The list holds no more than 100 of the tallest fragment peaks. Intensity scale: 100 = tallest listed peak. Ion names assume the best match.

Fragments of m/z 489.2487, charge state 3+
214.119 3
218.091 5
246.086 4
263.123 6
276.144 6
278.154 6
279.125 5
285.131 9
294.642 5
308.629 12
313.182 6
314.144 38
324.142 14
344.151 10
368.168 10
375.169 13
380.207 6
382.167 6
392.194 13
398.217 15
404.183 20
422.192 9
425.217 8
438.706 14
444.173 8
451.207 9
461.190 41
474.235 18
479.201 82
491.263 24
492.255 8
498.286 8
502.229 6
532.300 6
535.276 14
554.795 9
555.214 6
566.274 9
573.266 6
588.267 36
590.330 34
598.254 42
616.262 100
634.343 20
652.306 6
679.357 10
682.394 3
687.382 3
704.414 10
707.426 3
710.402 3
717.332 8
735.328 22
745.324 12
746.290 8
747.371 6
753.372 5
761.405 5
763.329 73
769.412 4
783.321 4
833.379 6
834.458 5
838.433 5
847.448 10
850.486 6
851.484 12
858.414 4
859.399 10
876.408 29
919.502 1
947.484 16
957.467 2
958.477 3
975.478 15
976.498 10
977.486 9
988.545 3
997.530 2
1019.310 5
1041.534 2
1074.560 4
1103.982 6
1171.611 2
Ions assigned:
y2 +MK: 278.15
y3 +N: 392.19
y4 +V: 491.26
y5 +V: 590.33
y7 +FL: 850.49
b3 +(+26)-EWH: 479.20
b4 +H: 616.26
b4²⁺: 308.63
b5 +F: 763.33
b5²⁺: 382.17
b6 +L: 876.41
b6²⁺: 438.71
b7 +V: 975.48
b8 +V: 1074.56
y3-NH3: 375.17
y4-NH3: 474.24
b3-H2O: 461.19
b4-H2O: 598.25
b5-H2O: 745.32
b6-H2O: 858.41
b7-H2O: 957.47
a2: 314.14
a3: 451.21
a4: 588.27
a5: 735.33
a7: 947.48
int VN: 214.12
int HF: 285.13
int WH: 324.14
int HFL: 398.22
int HHF: 422.19
int HHFL: 535.28
Interpretation: (+26)-EWHHFLVVNMK
Match confidence: 90%
Theoretical neutral mass: 1464.7336 Da | Order not fixed by the main ion series: E1-H3, M10-K11

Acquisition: The sample was taken from Mus musculus. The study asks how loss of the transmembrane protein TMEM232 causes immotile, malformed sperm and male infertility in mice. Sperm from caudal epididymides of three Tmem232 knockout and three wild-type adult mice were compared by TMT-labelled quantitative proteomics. Sample details: material: sperm from caudal epididymis; time: 8 weeks old; multiplexed genotypes: Tmem232 knockout and wild type. The sample was digested using trypsin. Recorded on timsTOF Pro. Fragments with a clear isotope pattern were recalculated as singly charged ions.